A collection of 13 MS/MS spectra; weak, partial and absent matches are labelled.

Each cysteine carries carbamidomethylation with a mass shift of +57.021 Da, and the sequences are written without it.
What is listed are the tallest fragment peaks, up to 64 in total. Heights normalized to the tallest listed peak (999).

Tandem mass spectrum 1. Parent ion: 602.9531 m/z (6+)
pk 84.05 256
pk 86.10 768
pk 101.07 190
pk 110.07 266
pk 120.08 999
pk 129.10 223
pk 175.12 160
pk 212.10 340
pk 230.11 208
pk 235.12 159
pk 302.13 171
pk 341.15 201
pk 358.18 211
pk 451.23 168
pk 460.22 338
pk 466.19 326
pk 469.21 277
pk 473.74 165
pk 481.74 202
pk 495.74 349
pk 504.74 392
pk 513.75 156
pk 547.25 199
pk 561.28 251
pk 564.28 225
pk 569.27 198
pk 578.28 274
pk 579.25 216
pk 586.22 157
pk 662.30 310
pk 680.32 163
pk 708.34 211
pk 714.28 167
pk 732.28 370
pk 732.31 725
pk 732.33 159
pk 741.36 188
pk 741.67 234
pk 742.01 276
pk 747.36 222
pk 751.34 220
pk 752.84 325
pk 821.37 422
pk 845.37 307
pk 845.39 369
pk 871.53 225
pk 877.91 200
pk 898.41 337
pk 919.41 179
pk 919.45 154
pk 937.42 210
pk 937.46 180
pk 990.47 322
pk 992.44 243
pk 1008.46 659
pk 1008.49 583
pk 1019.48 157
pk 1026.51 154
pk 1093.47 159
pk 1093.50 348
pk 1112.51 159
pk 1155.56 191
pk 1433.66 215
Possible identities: unknown

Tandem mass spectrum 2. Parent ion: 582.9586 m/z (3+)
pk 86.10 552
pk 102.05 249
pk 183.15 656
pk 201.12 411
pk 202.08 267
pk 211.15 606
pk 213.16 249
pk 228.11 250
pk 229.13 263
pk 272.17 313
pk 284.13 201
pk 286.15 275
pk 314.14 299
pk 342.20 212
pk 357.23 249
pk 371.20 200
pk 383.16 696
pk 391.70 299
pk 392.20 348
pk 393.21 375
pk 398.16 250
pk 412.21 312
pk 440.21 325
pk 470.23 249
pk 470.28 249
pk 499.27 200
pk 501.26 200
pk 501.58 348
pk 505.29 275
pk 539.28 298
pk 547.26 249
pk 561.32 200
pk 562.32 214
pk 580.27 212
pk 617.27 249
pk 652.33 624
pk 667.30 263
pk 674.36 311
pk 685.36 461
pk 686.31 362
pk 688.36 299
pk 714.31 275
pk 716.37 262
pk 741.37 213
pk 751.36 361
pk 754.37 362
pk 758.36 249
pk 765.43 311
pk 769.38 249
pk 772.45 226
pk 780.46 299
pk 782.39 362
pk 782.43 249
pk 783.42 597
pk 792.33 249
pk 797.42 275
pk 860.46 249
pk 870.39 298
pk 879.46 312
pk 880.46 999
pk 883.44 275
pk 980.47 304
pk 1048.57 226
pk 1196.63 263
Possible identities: {"AIMGAAHEPSPPGGLDAR": "tentative"}
Fragment matches: 86.10 imm L/I, 102.05 imm E, 229.13 y2-NH3, 286.15 y6-NH3(2+), 539.28 y11-H2O(2+), 580.27 b12(2+), 652.33 b7, 685.36 y7, 751.36 b16(2+), 782.43 y8

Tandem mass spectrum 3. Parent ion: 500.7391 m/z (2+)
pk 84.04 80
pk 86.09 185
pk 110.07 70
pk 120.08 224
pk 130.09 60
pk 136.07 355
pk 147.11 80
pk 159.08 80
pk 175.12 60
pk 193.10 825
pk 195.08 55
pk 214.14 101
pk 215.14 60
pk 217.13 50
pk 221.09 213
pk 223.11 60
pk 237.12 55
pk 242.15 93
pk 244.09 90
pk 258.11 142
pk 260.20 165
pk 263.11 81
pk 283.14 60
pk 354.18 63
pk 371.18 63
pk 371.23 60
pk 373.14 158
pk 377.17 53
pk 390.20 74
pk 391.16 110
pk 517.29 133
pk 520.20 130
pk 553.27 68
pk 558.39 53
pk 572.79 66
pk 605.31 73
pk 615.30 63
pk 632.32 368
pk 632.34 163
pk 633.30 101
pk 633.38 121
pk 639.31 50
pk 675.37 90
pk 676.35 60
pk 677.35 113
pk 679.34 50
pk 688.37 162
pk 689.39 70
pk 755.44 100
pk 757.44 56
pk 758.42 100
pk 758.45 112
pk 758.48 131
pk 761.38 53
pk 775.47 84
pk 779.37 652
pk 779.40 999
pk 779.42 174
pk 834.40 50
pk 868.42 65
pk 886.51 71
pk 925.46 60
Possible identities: no reliable match

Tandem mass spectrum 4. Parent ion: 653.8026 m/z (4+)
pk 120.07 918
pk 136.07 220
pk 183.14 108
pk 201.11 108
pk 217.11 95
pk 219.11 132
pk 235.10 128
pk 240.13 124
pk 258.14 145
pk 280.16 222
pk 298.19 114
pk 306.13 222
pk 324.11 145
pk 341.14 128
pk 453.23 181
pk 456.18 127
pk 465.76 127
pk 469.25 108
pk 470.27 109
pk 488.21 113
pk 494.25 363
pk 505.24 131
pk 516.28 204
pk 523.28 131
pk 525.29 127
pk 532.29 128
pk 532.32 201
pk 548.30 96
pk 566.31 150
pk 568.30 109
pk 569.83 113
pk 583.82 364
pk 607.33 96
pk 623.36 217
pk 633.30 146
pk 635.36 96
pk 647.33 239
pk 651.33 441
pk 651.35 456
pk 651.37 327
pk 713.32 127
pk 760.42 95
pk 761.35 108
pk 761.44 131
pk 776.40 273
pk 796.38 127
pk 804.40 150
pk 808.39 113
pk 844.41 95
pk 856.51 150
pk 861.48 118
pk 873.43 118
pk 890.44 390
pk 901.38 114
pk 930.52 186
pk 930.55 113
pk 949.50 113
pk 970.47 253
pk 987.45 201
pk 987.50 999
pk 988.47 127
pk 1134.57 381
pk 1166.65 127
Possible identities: no peptide assigned

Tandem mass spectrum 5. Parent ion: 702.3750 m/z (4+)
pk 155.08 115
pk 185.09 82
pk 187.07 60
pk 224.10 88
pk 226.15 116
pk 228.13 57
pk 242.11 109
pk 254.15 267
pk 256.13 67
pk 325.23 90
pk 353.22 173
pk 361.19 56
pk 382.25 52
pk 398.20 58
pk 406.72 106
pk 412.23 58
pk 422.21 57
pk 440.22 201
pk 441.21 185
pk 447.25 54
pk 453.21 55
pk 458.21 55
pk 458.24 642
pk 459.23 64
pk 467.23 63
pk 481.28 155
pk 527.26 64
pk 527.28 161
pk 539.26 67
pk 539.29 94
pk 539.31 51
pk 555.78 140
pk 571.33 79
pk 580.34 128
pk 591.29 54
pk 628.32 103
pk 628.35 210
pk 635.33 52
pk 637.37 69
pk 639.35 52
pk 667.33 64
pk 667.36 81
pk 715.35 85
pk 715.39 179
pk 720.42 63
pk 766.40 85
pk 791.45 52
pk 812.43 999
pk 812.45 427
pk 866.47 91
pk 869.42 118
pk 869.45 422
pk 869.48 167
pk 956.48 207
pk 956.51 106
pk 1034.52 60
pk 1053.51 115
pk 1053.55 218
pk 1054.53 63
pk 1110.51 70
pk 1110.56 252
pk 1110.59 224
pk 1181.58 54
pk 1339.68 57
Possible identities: unknown

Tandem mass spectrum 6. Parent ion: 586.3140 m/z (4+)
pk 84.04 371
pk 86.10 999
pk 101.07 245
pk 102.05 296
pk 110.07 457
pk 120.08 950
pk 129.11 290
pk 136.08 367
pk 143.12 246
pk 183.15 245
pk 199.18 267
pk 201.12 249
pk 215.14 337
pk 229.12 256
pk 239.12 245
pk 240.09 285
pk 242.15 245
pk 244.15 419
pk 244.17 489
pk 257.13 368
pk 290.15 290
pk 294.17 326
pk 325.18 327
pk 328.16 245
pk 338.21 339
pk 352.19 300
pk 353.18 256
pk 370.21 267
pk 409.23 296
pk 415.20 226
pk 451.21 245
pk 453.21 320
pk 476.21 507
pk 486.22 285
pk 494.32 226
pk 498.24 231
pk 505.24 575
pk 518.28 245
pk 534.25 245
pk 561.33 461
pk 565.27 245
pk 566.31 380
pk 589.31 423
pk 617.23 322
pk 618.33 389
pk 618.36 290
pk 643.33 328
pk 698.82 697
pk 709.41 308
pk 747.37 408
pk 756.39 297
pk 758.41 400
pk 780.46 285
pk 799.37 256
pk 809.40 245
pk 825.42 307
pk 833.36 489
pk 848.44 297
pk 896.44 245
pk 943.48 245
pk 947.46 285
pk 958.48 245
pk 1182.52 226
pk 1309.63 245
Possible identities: none found

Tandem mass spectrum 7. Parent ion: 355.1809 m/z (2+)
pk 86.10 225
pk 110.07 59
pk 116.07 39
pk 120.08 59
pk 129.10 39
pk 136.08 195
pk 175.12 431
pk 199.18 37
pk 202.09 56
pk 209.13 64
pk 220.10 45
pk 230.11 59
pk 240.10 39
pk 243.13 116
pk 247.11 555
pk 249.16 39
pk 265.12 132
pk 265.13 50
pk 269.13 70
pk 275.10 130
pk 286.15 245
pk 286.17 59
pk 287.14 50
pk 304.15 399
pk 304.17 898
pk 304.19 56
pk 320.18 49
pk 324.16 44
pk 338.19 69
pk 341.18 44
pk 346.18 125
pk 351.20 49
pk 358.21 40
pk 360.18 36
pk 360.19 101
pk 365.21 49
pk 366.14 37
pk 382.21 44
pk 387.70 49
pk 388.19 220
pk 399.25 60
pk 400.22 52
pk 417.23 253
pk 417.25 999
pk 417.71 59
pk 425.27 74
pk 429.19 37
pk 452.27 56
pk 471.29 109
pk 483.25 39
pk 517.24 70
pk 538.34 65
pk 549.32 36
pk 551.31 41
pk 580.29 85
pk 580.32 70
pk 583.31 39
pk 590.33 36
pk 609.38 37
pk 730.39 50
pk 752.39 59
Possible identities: unidentified

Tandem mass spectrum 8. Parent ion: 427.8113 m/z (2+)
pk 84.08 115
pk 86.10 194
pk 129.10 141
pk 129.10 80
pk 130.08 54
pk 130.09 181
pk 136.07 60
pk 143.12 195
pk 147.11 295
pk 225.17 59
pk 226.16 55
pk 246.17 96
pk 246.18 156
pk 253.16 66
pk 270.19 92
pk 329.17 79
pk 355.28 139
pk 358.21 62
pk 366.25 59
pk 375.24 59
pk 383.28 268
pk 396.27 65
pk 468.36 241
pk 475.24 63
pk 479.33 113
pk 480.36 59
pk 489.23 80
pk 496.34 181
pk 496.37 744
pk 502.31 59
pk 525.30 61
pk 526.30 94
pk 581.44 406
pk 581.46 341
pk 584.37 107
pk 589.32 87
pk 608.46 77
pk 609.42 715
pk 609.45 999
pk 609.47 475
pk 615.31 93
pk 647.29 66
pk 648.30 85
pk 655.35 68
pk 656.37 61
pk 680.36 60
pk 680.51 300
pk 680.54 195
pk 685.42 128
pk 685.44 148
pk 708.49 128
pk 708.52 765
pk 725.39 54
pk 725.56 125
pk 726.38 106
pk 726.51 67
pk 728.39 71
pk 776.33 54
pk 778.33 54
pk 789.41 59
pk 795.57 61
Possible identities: {"RIILLVK": "tentative"}
Fragment matches: 86.10 imm L/I, 130.09 y1-NH3, 147.11 y1, 246.18 y2, 253.16 b2-NH3, 270.19 b2, 355.28 a3, 366.25 b3-NH3, 383.28 b3, 479.33 b4-NH3, 496.37 b4, 609.45 b5, 708.52 b6

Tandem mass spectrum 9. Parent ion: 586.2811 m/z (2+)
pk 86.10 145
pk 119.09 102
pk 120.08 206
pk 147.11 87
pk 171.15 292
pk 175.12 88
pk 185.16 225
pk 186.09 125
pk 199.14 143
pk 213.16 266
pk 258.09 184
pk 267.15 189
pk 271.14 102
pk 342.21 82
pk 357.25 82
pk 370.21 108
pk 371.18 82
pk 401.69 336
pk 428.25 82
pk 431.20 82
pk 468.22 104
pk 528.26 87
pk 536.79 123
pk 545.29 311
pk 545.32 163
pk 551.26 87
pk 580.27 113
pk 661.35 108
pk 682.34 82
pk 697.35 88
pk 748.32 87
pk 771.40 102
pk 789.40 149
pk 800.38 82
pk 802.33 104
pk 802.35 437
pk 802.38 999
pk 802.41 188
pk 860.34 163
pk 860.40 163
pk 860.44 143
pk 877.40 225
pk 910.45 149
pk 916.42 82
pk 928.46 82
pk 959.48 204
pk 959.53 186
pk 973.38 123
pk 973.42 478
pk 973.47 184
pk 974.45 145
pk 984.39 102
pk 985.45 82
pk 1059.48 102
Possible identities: {"VVGNPCPICR": "leaning"}
Fragment matches: 86.10 imm L/I, 171.15 a2, 175.12 y1, 199.14 b2, 342.21 a4, 370.21 b4, 401.69 y6(2+), 528.26 y4-NH3, 545.29 y4, 802.38 y6, 916.42 y7, 973.42 y8

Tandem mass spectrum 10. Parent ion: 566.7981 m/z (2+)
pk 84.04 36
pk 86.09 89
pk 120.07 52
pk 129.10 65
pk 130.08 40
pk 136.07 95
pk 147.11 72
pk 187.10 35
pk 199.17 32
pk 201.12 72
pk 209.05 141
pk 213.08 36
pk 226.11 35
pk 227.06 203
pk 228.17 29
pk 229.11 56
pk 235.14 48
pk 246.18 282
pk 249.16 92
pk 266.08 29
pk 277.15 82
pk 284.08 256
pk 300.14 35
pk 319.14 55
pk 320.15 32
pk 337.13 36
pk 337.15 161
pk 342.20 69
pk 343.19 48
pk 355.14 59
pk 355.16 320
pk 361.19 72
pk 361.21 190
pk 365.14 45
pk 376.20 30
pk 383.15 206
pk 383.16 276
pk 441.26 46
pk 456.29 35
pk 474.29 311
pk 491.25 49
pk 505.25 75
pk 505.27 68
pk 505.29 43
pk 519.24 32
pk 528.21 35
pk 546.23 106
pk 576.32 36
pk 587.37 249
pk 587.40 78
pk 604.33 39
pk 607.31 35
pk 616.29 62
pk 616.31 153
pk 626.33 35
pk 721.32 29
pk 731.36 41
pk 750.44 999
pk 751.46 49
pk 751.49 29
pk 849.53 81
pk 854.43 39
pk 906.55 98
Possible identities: no peptide assigned

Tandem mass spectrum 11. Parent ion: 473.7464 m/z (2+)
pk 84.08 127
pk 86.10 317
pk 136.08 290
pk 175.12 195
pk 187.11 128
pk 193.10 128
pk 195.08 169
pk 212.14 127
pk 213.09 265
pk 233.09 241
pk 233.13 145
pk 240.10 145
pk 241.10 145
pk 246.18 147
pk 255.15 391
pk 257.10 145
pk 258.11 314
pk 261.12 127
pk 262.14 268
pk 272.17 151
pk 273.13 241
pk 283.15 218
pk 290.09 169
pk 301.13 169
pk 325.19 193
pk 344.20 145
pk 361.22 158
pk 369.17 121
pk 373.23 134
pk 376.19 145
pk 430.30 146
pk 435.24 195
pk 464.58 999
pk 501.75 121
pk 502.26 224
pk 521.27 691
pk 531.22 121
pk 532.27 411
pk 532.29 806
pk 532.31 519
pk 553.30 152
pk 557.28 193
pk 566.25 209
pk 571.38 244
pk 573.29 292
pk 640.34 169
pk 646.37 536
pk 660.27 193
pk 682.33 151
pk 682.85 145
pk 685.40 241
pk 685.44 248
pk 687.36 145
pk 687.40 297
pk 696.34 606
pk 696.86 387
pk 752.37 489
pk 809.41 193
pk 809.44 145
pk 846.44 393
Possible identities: {"HYIFNPR": "doubtful"}
Fragment matches: 86.10 imm L/I, 136.08 imm Y, 175.12 y1, 255.15 y2-NH3, 272.17 y2, 273.13 a2, 301.13 b2, 646.37 y5, 809.44 y6

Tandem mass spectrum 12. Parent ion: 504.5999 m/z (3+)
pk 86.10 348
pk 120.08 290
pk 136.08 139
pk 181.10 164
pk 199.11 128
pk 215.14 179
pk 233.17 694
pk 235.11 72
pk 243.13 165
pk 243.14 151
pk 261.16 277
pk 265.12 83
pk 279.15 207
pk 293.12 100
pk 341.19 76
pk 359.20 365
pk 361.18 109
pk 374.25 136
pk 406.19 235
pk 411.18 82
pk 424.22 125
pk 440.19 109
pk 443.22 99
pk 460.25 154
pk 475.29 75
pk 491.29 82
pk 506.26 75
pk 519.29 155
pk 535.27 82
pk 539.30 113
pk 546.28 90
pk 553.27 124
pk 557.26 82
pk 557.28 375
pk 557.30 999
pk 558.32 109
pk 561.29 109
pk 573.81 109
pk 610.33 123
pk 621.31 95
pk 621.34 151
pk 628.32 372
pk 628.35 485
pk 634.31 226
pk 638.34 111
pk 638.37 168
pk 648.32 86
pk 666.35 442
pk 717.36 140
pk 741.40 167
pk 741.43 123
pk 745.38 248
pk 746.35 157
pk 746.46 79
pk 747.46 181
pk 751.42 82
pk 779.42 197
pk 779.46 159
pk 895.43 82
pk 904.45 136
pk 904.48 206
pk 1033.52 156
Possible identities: none found

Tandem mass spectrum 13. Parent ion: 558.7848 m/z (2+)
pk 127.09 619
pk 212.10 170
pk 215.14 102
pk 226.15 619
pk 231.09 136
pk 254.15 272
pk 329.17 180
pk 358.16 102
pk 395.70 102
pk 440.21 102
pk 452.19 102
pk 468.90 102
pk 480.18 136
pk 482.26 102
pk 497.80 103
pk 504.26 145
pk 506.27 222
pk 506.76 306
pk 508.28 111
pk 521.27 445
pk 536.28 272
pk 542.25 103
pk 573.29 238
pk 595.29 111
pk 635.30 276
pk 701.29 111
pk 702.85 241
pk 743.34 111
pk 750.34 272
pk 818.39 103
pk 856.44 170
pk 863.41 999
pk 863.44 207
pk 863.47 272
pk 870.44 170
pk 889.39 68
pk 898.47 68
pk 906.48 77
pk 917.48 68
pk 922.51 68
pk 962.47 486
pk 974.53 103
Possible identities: unassigned

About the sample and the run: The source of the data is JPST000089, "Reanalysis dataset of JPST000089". Source species: Homo sapiens. The digest was prepared with trypsin. The data come from TripleTOF 5600.